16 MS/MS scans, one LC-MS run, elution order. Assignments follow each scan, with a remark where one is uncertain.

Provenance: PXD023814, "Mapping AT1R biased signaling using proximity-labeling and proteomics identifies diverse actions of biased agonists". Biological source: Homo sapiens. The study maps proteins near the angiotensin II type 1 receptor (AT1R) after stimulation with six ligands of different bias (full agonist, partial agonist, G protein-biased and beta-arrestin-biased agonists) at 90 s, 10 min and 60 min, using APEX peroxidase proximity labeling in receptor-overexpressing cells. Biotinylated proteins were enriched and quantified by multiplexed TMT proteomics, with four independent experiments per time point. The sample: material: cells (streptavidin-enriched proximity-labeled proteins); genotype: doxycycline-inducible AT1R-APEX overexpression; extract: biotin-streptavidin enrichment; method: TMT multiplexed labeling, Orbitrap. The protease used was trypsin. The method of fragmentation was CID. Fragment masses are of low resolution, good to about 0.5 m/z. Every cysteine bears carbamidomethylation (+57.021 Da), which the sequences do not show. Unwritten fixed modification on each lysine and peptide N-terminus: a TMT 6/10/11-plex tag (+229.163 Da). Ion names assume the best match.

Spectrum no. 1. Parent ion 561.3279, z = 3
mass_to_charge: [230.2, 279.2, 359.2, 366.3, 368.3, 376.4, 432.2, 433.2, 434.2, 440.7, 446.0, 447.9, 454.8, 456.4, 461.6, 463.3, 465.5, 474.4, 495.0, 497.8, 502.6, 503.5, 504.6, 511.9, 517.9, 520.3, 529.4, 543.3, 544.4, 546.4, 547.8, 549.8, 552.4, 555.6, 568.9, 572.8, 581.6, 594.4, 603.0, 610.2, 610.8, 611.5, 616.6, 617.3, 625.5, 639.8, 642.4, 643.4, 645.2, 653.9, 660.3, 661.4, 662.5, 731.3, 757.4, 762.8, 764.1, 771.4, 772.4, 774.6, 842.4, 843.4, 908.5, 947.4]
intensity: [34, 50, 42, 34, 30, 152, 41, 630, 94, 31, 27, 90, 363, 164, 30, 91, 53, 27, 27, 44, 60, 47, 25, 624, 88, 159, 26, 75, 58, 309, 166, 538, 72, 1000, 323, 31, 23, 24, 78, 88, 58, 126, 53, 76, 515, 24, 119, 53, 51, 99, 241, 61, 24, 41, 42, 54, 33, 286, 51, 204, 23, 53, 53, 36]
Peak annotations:
376.4: y_1
433.2: y_2
434.2: y_2 13C
454.8: b_6^2
456.4: y_6^2
511.9: b_7^2
543.3: b_3
546.4: y_3
555.6: precursor-H2O^3
568.9: b_8^2
625.5: b_9^2
642.4: b_4
660.3: y_4
661.4: y_4 13C
771.4: b_5
772.4: b_5 13C
774.6: y_5
908.5: b_6
Rank 1: EIAVEHNNLGK
Estimated confidence: almost certain
Lower-ranked matches: none found

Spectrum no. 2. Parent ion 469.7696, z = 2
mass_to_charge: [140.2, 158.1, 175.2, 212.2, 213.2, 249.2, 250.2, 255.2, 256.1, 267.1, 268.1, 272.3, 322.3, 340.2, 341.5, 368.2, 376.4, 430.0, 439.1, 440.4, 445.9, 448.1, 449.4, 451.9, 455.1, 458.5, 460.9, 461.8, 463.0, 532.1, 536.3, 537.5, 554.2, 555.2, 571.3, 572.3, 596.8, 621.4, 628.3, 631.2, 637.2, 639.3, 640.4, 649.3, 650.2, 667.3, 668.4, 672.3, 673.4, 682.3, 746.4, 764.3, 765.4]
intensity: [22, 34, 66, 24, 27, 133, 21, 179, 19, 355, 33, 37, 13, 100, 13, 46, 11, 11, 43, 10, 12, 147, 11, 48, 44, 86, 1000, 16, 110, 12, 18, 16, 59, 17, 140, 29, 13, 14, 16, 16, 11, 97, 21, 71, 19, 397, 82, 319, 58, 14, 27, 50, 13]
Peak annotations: -
Rank 1: unassigned

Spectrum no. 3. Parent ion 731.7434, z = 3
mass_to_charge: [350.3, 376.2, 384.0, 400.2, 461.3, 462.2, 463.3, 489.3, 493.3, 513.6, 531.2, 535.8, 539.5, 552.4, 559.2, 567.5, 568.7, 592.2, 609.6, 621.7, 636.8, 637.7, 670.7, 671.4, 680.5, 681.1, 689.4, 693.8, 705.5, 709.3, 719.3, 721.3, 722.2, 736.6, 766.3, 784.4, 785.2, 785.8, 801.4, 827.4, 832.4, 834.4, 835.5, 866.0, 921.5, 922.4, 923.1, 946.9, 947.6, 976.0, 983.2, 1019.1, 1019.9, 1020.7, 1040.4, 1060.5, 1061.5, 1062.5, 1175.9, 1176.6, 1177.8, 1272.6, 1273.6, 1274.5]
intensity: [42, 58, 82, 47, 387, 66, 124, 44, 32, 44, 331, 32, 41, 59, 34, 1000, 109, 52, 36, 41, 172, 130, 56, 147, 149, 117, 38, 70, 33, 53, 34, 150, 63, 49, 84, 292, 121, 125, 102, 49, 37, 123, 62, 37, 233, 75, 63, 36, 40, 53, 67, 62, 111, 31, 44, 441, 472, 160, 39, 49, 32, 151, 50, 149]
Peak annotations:
376.2: y_1
400.2: b_2
461.3: b_7^2
463.3: y_2
531.2: y_7^2
552.4: b_4-H2O
567.5: b_9^2
592.2: y_3
636.8: y_9^2
671.4: b_5
680.5: b_11^2
705.5: y_10^2
721.3: y_4
722.2: y_4 13C
784.4: b_6
785.2: b_6 13C
801.4: b_13^2
834.4: y_5
835.5: y_5 13C
866.0: b_14^2
921.5: b_7
922.4: b_7 13C
946.9: y_15^2
1060.5: y_7
1272.6: y_9
1273.6: y_9 13C
Rank 1: AVLGTIHPDPEIEESK
Estimated confidence: almost certain
Lower-ranked matches: none found

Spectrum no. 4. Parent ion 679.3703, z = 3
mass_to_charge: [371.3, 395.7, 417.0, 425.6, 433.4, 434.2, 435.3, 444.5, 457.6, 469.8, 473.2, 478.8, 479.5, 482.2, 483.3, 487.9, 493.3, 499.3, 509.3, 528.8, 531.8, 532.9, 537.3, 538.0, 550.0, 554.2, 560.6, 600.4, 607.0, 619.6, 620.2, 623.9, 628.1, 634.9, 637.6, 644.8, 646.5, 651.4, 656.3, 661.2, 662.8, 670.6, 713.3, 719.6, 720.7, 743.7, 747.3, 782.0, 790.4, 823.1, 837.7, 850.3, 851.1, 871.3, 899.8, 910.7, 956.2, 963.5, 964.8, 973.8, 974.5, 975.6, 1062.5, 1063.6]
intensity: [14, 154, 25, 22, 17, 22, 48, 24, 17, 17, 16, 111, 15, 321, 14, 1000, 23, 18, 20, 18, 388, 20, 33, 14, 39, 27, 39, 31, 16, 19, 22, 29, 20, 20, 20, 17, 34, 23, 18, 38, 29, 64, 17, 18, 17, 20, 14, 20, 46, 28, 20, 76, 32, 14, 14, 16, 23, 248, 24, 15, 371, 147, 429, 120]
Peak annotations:
395.7: y_5^2
478.8: y_7-H2O^2
482.2: b_6^2
487.9: y_7^2
531.8: b_7^2
537.3: y_8^2
623.9: b_9^2
651.4: y_10^2
790.4: y_5
850.3: b_5
851.1: b_5 13C
963.5: b_6
974.5: y_7
975.6: y_7 13C
1062.5: b_7
1063.6: b_7 13C
Rank 1: TQFEDLVPSPTSEK
Estimated confidence: highly likely
Lower-ranked matches: none found

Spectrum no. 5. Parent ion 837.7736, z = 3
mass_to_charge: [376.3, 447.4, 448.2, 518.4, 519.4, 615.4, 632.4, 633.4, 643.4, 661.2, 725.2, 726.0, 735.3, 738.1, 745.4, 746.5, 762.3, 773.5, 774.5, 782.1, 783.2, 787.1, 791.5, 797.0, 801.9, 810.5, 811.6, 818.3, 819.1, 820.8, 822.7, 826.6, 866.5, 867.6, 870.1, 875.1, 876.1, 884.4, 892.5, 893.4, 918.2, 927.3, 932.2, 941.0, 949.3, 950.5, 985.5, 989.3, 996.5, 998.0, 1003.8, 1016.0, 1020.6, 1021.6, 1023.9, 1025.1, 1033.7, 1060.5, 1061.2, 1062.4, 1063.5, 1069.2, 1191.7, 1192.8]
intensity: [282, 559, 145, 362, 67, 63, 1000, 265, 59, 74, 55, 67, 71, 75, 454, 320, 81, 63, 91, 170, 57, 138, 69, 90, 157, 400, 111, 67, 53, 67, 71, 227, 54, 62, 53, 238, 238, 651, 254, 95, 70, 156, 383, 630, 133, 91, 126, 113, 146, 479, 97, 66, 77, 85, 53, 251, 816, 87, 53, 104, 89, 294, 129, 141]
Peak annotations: -
Rank 1: unassigned

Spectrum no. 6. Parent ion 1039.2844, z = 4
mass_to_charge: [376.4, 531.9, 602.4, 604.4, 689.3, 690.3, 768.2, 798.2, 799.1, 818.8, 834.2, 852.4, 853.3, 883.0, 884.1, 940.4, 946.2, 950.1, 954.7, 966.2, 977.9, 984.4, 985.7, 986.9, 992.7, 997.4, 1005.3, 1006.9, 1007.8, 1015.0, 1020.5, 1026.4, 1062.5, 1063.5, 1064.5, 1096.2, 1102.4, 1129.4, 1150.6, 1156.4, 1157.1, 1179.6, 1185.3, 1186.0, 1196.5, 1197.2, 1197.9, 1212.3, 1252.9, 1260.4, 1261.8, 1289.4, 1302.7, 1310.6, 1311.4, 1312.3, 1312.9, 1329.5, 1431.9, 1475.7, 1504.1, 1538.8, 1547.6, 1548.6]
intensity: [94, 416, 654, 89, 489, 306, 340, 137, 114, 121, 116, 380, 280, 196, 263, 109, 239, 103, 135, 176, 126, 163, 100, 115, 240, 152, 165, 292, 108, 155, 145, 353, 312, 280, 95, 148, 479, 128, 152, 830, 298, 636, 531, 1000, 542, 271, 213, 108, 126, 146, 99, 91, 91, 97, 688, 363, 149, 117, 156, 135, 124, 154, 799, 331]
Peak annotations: -
Rank 1: no reliable match

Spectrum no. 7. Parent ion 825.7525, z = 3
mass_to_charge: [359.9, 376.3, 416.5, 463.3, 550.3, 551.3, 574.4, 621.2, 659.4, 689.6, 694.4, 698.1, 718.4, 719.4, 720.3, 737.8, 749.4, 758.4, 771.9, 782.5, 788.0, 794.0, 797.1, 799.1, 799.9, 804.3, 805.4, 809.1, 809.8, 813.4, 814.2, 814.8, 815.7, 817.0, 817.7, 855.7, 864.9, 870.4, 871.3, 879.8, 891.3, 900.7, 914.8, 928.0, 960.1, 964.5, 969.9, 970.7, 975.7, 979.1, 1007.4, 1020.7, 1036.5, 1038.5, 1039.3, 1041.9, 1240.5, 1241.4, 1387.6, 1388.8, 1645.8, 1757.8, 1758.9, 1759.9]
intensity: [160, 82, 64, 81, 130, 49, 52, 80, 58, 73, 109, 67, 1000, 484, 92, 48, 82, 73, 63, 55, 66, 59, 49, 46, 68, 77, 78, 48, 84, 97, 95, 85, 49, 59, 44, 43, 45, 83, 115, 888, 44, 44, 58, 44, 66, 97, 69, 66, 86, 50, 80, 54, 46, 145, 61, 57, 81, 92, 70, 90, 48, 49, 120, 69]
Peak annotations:
359.9: y_5^2
376.3: y_1
416.5: y_6^2
463.3: y_2
550.3: y_3
551.3: y_3 13C
574.4: b_4
621.2: y_4 or b_10^2
694.4: b_11^2
718.4: y_5
749.4: b_12-H2O^2
758.4: b_12^2
804.3: b_6
813.4: y_6-H2O
870.4: b_14-H2O^2
879.8: b_14^2
891.3: b_7
928.0: b_15^2
1038.5: b_8
1240.5: b_10
1387.6: b_11
1757.8: b_14
Rank 1: SGSLDDSFSDFQELPASSK
Estimated confidence: almost certain
Lower-ranked matches: none found

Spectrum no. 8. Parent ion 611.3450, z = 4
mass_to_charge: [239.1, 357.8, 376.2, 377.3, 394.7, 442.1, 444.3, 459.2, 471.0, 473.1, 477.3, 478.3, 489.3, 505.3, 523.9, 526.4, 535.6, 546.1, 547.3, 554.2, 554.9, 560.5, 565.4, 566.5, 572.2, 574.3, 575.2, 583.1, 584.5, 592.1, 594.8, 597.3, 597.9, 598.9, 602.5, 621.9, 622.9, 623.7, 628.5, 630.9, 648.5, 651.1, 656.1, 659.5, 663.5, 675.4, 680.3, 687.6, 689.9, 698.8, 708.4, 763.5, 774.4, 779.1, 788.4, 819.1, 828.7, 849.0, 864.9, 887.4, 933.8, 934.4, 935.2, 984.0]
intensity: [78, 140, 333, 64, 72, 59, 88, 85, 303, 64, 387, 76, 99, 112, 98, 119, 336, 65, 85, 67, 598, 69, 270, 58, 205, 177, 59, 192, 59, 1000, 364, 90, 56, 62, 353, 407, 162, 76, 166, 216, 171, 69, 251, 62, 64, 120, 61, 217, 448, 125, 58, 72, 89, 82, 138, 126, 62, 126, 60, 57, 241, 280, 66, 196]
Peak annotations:
239.1: y_2^2
376.2: y_1
377.3: y_1 13C
459.2: y_2-H2O or b_7^2
471.0: y_7^2
477.3: y_2
478.3: y_2 13C
489.3: a_3
535.6: y_8^2
565.4: b_9-H2O^2
574.3: b_9^2
592.1: y_9^2
621.9: b_10-H2O^2
630.9: b_10^2
648.5: y_10^2
675.4: b_5
687.6: b_11^2
698.8: y_11^2 or y_18-H2O^3
763.5: y_12^2
788.4: b_6
819.1: y_13-H2O^2
849.0: b_14^2
934.4: b_16^2
984.0: b_17^2
Rank 1: TGETGIEETILEGHLGVTK
Estimated confidence: almost certain
Lower-ranked matches: none found

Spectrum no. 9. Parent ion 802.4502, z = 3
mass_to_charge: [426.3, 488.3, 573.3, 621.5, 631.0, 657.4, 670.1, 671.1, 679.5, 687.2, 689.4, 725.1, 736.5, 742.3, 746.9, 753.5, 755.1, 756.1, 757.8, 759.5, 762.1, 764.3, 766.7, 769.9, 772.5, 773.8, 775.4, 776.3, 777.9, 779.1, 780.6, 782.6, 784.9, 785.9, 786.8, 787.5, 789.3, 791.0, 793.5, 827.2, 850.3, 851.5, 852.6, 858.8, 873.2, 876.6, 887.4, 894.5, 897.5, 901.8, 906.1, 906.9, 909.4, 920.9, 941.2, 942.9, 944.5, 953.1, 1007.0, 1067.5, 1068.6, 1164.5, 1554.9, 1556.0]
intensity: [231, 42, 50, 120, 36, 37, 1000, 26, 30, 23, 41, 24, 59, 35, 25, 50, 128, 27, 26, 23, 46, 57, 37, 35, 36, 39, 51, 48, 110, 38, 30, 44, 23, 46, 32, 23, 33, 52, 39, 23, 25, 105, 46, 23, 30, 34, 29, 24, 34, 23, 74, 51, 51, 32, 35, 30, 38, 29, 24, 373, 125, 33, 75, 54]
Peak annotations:
426.3: y_6^2
621.5: y_10^2
657.4: y_4
670.1: y_11^2
736.5: y_5-H2O
777.9: b_12^2
851.5: y_6
852.6: y_6 13C
1067.5: b_7
1068.6: b_7 13C
1164.5: b_8
1554.9: b_12
1556.0: b_12 13C
Rank 1: ETYTDDLPPPPVPPPAIK
Estimated confidence: highly likely
Lower-ranked matches: none found

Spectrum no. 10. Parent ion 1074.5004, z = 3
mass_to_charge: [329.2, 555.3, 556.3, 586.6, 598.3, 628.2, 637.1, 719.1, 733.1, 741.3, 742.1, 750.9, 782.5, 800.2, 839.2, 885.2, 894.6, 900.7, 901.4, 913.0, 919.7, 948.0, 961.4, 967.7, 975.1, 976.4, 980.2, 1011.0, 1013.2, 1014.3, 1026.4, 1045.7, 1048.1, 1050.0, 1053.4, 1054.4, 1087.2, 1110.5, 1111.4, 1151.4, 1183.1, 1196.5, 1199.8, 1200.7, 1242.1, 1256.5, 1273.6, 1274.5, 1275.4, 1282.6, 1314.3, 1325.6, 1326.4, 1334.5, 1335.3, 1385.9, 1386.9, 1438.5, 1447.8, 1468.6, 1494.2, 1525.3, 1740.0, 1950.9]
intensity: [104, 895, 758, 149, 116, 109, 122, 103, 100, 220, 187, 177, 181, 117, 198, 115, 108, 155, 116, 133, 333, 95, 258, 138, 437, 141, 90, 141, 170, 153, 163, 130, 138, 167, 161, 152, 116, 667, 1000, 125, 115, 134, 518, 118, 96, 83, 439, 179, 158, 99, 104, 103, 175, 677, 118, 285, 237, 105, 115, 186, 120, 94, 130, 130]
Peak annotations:
329.2: y_3
555.3: y_5
741.3: y_6
975.1: b_19^2
1110.5: y_11
1199.8: b_10
1200.7: b_10 13C
1256.5: b_11 or y_12-NH3
1273.6: y_12
1274.5: y_12 13C
1334.5: b_26^2
1468.6: y_30^2
Rank 1: GGGPAETTWLGEGGGGDGYYPSGGAWPEPGR
Estimated confidence: highly likely
Lower-ranked matches: none found

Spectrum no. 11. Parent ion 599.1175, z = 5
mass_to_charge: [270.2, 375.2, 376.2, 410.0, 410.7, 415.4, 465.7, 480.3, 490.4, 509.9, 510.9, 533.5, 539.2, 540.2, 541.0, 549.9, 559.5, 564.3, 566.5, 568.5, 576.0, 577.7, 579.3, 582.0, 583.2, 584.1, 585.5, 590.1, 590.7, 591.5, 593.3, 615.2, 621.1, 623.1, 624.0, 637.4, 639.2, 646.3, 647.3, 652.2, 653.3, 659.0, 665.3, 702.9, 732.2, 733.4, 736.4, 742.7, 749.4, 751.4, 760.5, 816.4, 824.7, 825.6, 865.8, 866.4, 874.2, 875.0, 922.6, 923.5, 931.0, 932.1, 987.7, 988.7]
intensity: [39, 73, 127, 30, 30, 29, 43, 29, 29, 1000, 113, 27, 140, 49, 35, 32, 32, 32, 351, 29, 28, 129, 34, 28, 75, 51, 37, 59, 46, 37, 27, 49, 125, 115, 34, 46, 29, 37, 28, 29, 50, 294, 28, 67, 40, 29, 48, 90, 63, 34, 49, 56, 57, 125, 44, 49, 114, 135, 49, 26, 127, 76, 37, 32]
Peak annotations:
376.2: y_1
509.9: y_7^2
539.2: y_2
540.2: y_2 13C
566.5: y_8^2
623.1: y_9^2
732.2: b_4
749.4: y_4
874.2: b_13^2
931.0: b_14^2
Rank 1: MENQSENNDIDEVIIPTAPLYK
Estimated confidence: highly likely
Lower-ranked matches: none found

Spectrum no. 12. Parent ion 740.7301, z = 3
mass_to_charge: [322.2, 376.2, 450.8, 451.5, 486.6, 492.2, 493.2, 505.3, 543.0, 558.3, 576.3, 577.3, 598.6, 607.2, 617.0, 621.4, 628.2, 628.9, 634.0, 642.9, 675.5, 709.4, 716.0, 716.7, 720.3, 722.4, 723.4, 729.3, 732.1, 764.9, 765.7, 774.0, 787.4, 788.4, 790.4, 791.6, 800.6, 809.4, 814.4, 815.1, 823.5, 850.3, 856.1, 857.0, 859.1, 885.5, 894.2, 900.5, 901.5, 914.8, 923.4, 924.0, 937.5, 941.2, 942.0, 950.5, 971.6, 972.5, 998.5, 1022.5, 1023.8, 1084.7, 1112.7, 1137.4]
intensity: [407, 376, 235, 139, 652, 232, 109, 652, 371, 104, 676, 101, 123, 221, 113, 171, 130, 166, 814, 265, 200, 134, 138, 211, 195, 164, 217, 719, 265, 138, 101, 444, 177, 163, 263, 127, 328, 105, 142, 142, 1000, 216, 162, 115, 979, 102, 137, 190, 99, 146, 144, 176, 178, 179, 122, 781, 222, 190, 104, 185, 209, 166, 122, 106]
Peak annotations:
322.2: y_2
492.2: y_4
543.0: b_8^2
621.4: y_5
628.2: b_10^2
722.4: y_6
787.4: b_5
800.6: b_13^2
850.3: y_7
900.5: b_6
901.5: b_6 13C
950.5: b_16^2
971.6: b_7
1022.5: y_9
1023.8: b_17^2
1084.7: b_8
Rank 1: LSEEVLALNGDQTEGIFR
Estimated confidence: highly likely
Lower-ranked matches: none found

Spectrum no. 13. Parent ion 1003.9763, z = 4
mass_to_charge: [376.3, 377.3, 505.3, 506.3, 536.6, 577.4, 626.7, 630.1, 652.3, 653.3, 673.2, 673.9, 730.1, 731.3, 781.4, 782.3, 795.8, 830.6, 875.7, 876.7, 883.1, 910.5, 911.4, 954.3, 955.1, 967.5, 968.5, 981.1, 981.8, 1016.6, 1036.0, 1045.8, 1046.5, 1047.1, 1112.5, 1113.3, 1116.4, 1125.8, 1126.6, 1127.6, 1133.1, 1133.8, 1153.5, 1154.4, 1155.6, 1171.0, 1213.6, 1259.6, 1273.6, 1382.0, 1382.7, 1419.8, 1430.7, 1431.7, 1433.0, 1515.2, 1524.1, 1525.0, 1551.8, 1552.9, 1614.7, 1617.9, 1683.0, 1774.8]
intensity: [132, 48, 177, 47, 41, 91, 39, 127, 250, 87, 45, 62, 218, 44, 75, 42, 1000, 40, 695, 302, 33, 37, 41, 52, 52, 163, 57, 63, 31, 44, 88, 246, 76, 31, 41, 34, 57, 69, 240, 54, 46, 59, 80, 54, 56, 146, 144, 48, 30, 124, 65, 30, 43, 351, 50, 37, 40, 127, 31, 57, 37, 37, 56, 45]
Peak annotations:
376.3: y_1
377.3: y_1 13C
505.3: y_2
506.3: y_2 13C
577.4: y_7^2
630.1: b_8^2
652.3: y_3
653.3: y_3 13C
730.1: b_10^2
781.4: y_4
782.3: y_4 13C
795.8: b_11^2
875.7: b_12^2
910.5: y_5
967.5: y_6
968.5: y_6 13C
981.1: b_14^2
1045.8: b_15^2
1153.5: y_7
1154.4: y_7 13C
Rank 1: RVETNQDWSLMCPNECPGLDEVWGEEFEK
Estimated confidence: almost certain
Lower-ranked matches: none found

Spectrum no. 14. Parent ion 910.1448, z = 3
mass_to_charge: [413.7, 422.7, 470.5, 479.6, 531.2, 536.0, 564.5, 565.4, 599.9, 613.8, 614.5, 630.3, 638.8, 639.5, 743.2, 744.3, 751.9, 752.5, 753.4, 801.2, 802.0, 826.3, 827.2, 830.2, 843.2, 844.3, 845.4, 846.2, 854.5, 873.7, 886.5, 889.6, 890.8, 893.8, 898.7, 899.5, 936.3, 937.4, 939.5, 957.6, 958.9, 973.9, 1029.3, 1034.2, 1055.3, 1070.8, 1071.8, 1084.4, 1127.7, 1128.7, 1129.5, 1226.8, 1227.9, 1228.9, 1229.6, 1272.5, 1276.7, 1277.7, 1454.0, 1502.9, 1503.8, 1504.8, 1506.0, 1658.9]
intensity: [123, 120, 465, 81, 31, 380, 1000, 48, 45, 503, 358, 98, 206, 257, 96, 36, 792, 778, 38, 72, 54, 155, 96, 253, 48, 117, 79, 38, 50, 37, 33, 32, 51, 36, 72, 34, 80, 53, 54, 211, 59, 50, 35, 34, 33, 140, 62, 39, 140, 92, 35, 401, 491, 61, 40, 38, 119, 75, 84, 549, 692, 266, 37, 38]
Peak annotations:
422.7: b_6^2
479.6: b_7^2
531.2: b_3
536.0: b_8^2
564.5: b_9^2
613.8: b_10^2
630.3: b_4
638.8: y_11^2
751.9: y_13^2
826.3: b_6-H2O
827.2: b_6-H2O 13C
830.2: y_15^2
844.3: b_6
845.4: b_6 13C
886.5: y_16^2
936.3: y_8
937.4: y_8 13C
939.5: b_7-H2O
957.6: b_7
1070.8: b_8
1071.8: b_8 13C
1127.7: b_9
1128.7: b_9 13C
1226.8: b_10
1276.7: y_11
1502.9: y_13
1658.9: y_15
Rank 1: EGDVITIIGVPEPGWFEGELEGR
Estimated confidence: highly likely
Lower-ranked matches: none found

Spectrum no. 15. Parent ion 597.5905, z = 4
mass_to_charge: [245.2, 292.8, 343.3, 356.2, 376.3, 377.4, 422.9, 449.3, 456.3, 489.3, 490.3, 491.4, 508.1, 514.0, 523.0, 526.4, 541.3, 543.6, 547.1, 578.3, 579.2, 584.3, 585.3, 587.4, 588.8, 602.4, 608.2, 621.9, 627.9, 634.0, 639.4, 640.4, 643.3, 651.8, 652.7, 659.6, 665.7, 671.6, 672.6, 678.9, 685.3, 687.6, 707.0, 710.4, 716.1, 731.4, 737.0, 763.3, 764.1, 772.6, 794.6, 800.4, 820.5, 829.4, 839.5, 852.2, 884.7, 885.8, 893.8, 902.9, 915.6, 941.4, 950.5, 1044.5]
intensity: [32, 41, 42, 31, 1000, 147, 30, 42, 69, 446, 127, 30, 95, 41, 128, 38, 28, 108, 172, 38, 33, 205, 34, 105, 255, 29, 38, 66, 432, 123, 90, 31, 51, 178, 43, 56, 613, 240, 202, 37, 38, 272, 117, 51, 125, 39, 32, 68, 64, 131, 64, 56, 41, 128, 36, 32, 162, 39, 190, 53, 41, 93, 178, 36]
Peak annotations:
343.3: b_1
376.3: y_1
377.4: y_1 13C
456.3: b_2
489.3: y_2
490.3: y_2 13C
508.1: y_7^2
543.6: y_8^2
584.3: b_3
587.4: b_8^2
602.4: y_3
651.8: b_9^2
685.3: b_4
687.6: b_10^2
707.0: b_11-H2O^2
716.1: b_11^2
731.4: y_4
737.0: y_11^2
772.6: b_12^2
794.6: y_12^2
800.4: b_5
829.4: b_13^2
884.7: b_14-H2O^2
915.6: b_6
1044.5: b_7
Rank 1: LLQTDDEEEAGLLELLK
Estimated confidence: almost certain
Lower-ranked matches: none found

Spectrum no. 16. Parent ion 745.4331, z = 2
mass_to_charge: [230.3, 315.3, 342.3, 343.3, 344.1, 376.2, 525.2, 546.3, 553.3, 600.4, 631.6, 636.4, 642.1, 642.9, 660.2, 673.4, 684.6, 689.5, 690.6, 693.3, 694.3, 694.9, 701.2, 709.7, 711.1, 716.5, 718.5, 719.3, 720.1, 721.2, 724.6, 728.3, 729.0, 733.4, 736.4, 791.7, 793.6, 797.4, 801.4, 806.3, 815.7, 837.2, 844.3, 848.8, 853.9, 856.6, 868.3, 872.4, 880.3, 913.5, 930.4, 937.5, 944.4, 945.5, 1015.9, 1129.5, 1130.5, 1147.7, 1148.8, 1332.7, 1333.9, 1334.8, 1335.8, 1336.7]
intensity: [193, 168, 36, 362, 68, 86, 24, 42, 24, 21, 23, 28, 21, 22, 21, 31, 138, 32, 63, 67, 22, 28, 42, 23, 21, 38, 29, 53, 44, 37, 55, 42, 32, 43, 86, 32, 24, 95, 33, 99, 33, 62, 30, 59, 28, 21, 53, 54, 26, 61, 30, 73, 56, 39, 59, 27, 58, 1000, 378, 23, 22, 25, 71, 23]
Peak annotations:
315.3: a_1
343.3: b_1
546.3: y_4
553.3: b_3
684.6: b_4
693.3: y_5
694.3: y_5 13C
736.4: precursor-H2O^2
797.4: b_5
806.3: y_6
937.5: y_7
1147.7: y_9
1148.8: y_9 13C
Rank 1: LPLMIFANWR
Estimated confidence: almost certain
Lower-ranked matches: none found